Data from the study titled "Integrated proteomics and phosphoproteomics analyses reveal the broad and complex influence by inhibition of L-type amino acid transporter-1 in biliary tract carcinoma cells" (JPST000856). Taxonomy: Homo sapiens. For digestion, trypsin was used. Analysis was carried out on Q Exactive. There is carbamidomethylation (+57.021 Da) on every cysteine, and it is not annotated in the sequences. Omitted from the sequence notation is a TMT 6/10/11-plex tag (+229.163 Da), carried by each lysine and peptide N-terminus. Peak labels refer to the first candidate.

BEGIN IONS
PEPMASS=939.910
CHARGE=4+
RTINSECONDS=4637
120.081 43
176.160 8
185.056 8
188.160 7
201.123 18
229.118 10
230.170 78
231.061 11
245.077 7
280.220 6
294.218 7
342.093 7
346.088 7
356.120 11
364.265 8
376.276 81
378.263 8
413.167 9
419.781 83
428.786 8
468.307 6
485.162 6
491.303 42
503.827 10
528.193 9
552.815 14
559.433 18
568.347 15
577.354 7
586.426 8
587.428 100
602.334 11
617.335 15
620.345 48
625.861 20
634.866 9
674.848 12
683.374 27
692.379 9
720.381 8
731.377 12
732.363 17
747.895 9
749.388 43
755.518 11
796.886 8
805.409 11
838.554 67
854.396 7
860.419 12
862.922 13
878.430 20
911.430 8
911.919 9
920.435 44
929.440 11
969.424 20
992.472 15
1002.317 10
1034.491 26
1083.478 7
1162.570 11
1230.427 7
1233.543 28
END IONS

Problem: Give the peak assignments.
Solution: 120.081 imm F | 201.123 internal-DI-CO | 229.118 internal-DI | 230.170 cleaved tag | 231.061 internal-DD | 245.077 internal-ED | 294.218 b1++ | 346.088 internal-DDD | 376.276 y1 | 378.263 b3++ | 413.167 internal-PAED | 419.781 b4-H3PO4++ | 468.307 b5-H3PO4++ | 491.303 y2 | 503.827 b6-H3PO4++ | 528.193 internal-PAEDD | 552.815 b6++ | 559.433 a1 | 568.347 b7-H3PO4++ | 587.428 b1 | 602.334 y3-H2O | 617.335 b7++ | 620.345 y3 | 625.861 b8-H3PO4++ | 674.848 b8++ | 683.374 b9-H3PO4++ | 731.377 y4-H2O | 732.363 b9++ | 747.895 b10-H3PO4++ | 749.388 y4 | 755.518 b3 | 796.886 b10++ | 805.409 b11-H3PO4++ | 838.554 b4-H3PO4 | 854.396 b11++ | 860.419 y5-H2O | 862.922 b12-H3PO4++ | 878.430 y5 | 911.919 b12++ | 920.435 b13-H3PO4++ | 969.424 b13++ | 992.472 y6 | 1034.491 b15-H3PO4++ | 1083.478 b15++ | 1233.543 y9-H3PO4

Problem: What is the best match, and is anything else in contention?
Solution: KPAT(+79.97)PAEDDEDDDIDLFGS(+79.97)DNEEEDK [0.99]